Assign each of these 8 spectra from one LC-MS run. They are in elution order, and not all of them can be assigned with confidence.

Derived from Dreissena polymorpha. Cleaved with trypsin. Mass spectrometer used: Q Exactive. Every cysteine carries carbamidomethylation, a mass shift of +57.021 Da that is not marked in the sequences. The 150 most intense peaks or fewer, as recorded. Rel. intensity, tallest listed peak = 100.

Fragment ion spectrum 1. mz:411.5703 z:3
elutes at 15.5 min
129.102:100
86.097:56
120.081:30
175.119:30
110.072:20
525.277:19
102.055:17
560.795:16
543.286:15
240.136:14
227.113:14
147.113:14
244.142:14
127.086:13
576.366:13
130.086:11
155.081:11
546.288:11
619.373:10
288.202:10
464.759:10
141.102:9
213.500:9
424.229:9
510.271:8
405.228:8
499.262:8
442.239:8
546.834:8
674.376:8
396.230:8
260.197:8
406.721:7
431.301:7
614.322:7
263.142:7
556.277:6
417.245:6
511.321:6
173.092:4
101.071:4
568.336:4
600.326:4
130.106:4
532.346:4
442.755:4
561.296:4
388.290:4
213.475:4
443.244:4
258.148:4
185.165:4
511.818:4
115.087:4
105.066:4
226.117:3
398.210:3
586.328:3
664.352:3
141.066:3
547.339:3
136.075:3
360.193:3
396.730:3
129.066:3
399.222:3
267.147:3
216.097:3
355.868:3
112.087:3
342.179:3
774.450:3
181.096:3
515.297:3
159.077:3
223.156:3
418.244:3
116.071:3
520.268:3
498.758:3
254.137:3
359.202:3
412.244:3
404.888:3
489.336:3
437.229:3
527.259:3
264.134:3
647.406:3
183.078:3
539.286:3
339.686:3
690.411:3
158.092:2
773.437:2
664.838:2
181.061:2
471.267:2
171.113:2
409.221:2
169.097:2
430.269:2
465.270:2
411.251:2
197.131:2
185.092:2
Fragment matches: y1+ = 147.113; y2+ = 260.197; y3+ = 431.301; y4+ = 532.346; y5+ = 619.373; y6+ = 690.411; y7++ = 396.230; b2+ = 244.142; b4+ = 442.239; b5+ = 543.286; b6+ = 614.322; y1-H2O+ = 129.102; y1-NH3+ = 130.086; y7-H2O+ = 773.437; b2-NH3+ = 227.113; b4-H2O+ = 424.229; b5-H2O+ = 525.277; b5-H2O++ = 263.142; b7-H2O++ = 342.179; a6+ = 586.328; L/I immonium = 86.097; R-NH3 immonium = 112.087; y1-H2O+ iso1 = 130.106; y7++ iso1 = 396.730; b4+ iso1 = 443.244
Suggested sequence: SRPTTASTK(carb)IK (probable)

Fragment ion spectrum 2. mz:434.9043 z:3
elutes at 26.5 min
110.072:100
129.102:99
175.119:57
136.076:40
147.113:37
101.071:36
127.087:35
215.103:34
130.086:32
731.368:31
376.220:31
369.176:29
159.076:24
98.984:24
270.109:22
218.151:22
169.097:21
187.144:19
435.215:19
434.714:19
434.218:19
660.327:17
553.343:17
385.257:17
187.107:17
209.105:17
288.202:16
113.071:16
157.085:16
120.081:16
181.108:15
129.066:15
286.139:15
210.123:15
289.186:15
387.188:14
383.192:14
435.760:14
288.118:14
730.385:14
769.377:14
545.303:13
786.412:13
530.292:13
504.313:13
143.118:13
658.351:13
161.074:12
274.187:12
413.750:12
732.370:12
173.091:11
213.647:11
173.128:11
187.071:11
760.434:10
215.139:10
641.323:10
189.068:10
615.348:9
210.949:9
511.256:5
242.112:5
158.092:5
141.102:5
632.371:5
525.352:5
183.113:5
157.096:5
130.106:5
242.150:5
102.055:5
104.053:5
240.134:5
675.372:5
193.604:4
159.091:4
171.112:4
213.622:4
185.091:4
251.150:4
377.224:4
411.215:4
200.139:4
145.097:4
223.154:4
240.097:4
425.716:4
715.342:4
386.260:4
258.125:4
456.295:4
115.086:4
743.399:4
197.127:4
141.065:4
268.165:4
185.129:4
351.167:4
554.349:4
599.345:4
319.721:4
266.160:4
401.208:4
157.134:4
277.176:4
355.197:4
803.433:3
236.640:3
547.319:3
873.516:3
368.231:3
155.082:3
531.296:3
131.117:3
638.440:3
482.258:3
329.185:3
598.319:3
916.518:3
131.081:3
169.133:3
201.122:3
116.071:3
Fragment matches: y1+ = 147.113; y2+ = 218.151; y3+ = 289.186; y3++ = 145.097; y4+ = 376.220; y5+ = 547.319; y6+ = 675.372; y7+ = 803.433; y8+ = 916.518; b2+ = 215.103; b3+ = 286.139; b4+ = 387.188; y1-H2O+ = 129.102; y1-NH3+ = 130.086; y2-H2O+ = 200.139; y2-NH3+ = 201.122; y5-NH3+ = 530.292; y6-NH3+ = 658.351; y6-H2O++ = 329.185; y7-NH3+ = 786.412; b4-H2O+ = 369.176; b5-H2O+ = 482.258; a2+ = 187.107; int DAT-H2O = 270.109; int DAT = 288.118; Q immonium = 101.071; y1-H2O+ iso1 = 130.106; y4+ iso1 = 377.224; y5-NH3+ iso1 = 531.296
Suggested sequence: VDATIQQK(carb)SAAK (favoured)

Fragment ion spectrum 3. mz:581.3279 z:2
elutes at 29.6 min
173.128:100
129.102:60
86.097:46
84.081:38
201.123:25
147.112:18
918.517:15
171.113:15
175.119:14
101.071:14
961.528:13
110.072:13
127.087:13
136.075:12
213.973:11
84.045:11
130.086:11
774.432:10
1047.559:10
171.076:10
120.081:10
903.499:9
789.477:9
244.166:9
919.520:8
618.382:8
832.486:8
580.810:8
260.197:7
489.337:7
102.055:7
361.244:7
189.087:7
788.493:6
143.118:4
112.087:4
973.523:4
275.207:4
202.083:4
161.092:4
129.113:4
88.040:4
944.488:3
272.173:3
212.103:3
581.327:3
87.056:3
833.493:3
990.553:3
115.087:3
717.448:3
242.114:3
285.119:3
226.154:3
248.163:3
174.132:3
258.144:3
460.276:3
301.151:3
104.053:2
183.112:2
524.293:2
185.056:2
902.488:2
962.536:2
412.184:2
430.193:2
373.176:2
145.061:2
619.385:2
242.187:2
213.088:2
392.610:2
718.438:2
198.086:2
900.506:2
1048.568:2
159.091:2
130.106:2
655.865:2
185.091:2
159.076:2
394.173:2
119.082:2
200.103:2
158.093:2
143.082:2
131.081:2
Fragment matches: y1+ = 147.112; y2+ = 275.207; y4+ = 489.337; y5+ = 618.382; y6+ = 717.448; y7+ = 788.493; y8+ = 903.499; y9+ = 990.553; y10+ = 1047.559; y10++ = 524.293; b2+ = 171.113; b3+ = 258.144; b4+ = 373.176; y1-H2O+ = 129.102; y1-NH3+ = 130.086; y9-NH3+ = 973.523; a2+ = 143.118; E-H2O immonium = 84.045; K-NH3 immonium = 84.081; L/I immonium = 86.097; D immonium = 88.040; E immonium = 102.055; y1-H2O+ iso1 = 130.106; y5+ iso1 = 619.385; y10+ iso1 = 1048.568
Suggested sequence: LGSDAVETLKK isolated at M+1 (probable)

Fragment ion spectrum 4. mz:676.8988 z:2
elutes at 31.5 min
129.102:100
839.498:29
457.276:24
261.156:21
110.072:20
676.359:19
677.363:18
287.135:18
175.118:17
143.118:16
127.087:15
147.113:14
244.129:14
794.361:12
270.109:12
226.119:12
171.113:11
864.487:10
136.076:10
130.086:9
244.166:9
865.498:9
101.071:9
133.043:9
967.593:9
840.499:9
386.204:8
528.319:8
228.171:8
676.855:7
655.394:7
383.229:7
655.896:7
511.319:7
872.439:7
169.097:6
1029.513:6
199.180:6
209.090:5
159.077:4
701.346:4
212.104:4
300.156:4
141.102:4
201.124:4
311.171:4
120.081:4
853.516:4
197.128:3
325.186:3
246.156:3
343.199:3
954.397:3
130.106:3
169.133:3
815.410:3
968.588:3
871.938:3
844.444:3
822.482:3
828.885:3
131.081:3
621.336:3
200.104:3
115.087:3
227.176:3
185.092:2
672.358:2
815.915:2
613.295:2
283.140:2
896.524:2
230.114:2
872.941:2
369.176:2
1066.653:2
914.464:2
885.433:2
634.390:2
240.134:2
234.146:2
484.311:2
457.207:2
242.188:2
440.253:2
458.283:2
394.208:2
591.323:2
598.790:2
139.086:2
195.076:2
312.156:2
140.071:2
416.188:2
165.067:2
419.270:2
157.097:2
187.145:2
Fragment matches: y1+ = 147.113; y2+ = 261.156; y4+ = 457.276; y5+ = 528.319; y8+ = 839.498; y9+ = 967.593; y10+ = 1066.653; b2+ = 287.135; b3+ = 386.204; b8+ = 896.524; y1-H2O+ = 129.102; y1-NH3+ = 130.086; y2-NH3+ = 244.129; y3-NH3+ = 343.199; y4-NH3+ = 440.253; y8-NH3+ = 822.482; b2-NH3+ = 270.109; b3-NH3+ = 369.176; int PVN = 311.171; int PTIA = 383.229; y1-H2O+ iso1 = 130.106; y4+ iso1 = 458.283; y8+ iso1 = 840.499; y9+ iso1 = 968.588
Suggested sequence: DK(carb)VKPTIAPVNK (favoured); alternatively (carb)-DKVKPTIAPVNK (outside chance)
Same sequence; the site is what is uncertain.

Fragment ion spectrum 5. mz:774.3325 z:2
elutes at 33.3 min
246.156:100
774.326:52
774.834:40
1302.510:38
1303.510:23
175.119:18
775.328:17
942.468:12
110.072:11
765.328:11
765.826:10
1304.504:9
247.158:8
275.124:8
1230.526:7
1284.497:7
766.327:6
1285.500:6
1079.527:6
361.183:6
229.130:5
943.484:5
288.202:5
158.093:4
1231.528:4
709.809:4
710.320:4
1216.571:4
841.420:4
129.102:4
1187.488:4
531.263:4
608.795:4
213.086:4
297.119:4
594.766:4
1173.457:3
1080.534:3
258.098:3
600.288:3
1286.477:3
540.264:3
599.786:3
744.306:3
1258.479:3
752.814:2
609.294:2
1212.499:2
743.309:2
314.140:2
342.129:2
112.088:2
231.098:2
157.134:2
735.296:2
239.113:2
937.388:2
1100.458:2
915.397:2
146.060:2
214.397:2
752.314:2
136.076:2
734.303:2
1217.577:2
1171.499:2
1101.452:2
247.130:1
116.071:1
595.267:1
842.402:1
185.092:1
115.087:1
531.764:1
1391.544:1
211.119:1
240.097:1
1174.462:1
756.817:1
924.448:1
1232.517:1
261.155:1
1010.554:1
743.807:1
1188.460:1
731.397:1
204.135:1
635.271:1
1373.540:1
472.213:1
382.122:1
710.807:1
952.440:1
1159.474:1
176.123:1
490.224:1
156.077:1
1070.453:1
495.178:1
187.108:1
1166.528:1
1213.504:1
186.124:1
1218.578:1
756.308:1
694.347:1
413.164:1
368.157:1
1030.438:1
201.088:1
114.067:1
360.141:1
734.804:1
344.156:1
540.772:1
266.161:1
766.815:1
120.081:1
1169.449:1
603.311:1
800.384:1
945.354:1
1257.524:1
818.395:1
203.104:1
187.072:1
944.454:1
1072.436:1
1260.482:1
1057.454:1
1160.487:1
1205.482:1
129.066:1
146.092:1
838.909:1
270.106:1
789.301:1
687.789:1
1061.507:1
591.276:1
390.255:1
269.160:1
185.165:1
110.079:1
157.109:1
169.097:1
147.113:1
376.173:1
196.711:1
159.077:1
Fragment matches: no ion series assigned
Suggested sequence: no reliable match

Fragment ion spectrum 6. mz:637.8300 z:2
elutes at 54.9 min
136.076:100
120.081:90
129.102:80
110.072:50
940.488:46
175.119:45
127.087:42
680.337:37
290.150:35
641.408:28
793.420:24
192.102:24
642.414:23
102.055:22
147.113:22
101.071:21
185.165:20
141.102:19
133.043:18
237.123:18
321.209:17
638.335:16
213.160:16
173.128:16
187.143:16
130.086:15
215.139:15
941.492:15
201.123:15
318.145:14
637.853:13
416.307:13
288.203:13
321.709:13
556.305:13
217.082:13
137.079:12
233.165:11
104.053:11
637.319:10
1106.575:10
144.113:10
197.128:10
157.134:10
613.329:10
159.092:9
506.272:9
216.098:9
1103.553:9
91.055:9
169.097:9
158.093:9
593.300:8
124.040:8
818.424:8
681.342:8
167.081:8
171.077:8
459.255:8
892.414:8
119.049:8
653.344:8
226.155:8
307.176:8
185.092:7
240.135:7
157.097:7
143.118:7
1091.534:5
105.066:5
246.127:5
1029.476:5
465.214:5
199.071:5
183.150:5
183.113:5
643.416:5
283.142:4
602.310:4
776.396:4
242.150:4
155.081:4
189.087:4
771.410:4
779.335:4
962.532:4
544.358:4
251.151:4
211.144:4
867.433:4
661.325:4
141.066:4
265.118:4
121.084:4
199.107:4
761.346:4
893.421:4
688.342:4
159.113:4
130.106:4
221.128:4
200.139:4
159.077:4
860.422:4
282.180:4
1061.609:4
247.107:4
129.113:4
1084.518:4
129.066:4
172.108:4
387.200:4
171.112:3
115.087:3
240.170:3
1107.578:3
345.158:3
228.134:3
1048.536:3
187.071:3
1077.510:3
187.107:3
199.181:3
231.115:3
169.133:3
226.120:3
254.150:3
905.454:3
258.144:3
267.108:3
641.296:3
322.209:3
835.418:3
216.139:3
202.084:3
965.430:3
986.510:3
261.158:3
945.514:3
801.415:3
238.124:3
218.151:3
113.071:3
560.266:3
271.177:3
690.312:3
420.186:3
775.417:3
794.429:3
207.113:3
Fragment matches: y1+ = 175.119; y4+ = 506.272; y5+ = 593.300; y6+ = 680.337; y7+ = 793.420; y8+ = 940.488; y9+ = 1103.553; y1-NH3+ = 158.093; y7-H2O+ = 775.417; y7-NH3+ = 776.396; b2-NH3+ = 318.145; b3-NH3+ = 465.214; a1+ = 144.113; a2+ = 307.176; F immonium = 120.081; R immonium = 129.113; Y immonium = 136.076; F immonium iso1 = 121.084; Y immonium iso1 = 137.079; y6+ iso1 = 681.342; y7+ iso1 = 794.429; y8+ iso1 = 941.492
Suggested sequence: K(carb)YFLSSPAYR (favoured); alternatively (carb)-KYFLSSPAYR (outside chance)
Same sequence; the site is what is uncertain.

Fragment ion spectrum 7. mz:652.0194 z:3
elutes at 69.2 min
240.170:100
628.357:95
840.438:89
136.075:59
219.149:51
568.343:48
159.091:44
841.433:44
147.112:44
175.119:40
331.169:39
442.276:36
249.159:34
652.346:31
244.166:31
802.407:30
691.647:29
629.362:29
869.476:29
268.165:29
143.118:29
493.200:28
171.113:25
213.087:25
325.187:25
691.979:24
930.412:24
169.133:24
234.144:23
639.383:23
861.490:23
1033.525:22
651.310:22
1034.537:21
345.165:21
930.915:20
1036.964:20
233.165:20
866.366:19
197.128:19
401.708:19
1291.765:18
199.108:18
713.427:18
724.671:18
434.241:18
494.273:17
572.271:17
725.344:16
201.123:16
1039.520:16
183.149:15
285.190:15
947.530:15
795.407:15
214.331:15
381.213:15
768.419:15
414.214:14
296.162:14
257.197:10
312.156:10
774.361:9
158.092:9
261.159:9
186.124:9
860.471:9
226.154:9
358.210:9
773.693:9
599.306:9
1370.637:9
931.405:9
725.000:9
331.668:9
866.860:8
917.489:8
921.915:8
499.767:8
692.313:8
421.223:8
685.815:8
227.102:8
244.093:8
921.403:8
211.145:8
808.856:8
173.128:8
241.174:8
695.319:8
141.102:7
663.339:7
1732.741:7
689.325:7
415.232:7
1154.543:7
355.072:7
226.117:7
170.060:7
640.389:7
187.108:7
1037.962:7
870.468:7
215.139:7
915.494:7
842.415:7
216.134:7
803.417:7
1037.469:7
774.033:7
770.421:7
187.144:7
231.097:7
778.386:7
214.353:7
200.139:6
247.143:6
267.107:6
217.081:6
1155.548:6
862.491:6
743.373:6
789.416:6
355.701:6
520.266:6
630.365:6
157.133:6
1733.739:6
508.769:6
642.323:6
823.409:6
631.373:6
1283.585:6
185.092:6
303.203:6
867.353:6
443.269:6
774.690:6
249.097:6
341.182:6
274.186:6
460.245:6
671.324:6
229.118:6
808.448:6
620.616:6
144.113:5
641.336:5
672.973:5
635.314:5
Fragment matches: y1+ = 175.119; y4+ = 442.276; y5+ = 628.357; y7+ = 840.438; b3+ = 414.214; b6+ = 770.421; b7+ = 917.489; y1-NH3+ = 158.092; y7-NH3+ = 823.409; a2+ = 249.159; int PVA = 268.165; int VPD = 312.156; int HKLD = 494.273; Y immonium = 136.075; W immonium = 159.091; y5+ iso1 = 629.362; y5+ iso2 = 630.365; y7+ iso1 = 841.433
Suggested sequence: YIHKLDFPVPDWPVAR isolated at M+1 (secure)

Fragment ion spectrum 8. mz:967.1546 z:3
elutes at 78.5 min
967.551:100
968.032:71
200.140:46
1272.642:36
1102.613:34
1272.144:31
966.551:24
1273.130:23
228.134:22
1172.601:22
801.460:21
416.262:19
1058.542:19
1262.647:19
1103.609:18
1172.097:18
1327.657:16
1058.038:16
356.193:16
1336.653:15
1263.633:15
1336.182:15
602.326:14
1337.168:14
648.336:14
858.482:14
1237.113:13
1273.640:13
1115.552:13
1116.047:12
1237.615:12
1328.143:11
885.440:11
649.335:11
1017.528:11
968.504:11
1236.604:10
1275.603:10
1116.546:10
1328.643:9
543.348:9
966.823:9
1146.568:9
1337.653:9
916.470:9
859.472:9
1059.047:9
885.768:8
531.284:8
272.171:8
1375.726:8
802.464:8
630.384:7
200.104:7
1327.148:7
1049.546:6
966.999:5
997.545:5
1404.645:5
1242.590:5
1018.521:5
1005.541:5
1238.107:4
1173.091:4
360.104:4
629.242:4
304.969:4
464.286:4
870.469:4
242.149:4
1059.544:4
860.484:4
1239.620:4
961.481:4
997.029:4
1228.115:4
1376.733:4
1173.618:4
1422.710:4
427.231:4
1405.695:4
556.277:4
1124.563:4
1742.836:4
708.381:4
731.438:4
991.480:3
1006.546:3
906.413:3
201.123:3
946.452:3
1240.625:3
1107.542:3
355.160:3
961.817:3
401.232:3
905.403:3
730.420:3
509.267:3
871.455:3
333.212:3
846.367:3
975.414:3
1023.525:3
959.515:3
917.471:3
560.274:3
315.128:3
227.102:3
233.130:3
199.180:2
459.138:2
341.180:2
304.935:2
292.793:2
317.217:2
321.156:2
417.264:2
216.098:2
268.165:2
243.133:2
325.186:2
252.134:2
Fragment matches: y3+ = 416.262; y4+ = 531.284; y5+ = 602.326; y6+ = 730.420; y7+ = 801.460; y7++ = 401.232; y8+ = 916.470; y9+ = 1017.528; y9++ = 509.267; y10+ = 1146.568; y11+ = 1275.603; y12+ = 1404.645; y18++ = 1058.038; y19++ = 1115.552; y20++ = 1172.097; y21++ = 1236.604; y22++ = 1272.144; y23++ = 1336.182; b2+ = 228.134; b3+ = 356.193; b4+ = 427.231; b5+ = 556.277; y21-NH3++ = 1228.115; y22-NH3++ = 1263.633; y23-H2O++ = 1327.148; y23-NH3++ = 1327.657; a2+ = 200.140; p+++ = 966.823; int QA = 200.104; int LQ = 242.149; int EL = 243.133; y3+ iso1 = 417.264; y7+ iso1 = 802.464; y8+ iso1 = 917.471; y18++ iso1 = 1058.542; y18++ iso2 = 1059.047; y18++ iso3 = 1059.544; y19++ iso1 = 1116.047; y19++ iso2 = 1116.546; y20++ iso1 = 1172.601; y21++ iso1 = 1237.113; y21++ iso2 = 1237.615; y21++ iso3 = 1238.107; y22++ iso1 = 1272.642
Suggested sequence: NLQAELDALREQLEEETDAKADLQR isolated at M+1 (secure)